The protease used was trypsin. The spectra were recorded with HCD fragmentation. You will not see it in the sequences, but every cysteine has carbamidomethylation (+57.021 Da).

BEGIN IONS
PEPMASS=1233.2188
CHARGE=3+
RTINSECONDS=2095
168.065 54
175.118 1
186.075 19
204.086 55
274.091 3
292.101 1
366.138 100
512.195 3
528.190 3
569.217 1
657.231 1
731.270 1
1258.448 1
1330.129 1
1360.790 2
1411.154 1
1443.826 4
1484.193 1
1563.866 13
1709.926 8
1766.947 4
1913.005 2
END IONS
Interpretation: unidentified
Measured neutral mass: 3696.635 Da